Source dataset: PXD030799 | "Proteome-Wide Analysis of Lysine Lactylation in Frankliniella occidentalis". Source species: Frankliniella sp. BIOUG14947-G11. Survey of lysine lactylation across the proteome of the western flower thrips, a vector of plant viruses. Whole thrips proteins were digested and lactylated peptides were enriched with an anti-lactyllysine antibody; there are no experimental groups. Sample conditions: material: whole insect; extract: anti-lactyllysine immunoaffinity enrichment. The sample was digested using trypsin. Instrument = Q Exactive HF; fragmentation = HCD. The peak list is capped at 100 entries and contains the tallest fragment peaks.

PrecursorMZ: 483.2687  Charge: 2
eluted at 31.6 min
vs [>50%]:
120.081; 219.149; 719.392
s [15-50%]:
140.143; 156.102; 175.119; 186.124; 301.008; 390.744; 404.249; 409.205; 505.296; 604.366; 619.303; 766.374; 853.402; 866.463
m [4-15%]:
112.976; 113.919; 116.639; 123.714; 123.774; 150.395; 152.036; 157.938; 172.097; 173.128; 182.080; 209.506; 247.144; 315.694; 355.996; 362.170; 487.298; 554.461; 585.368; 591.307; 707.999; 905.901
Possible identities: {"VFDVTK(+72.02)GK": 0.65, "VFDVTKGK(+72.02)": 0.20}
Too few site-determining ions to place the modification firmly.
Assignments (first sequence):
* 120.081 = imm(F)
* 186.124 = y2-H2O
* 219.149 = a2
* 247.144 = b2
* 362.170 = b3
* 404.249 = y3
* 505.296 = y4
* 604.366 = y5
* 719.392 = y6
* 866.463 = y7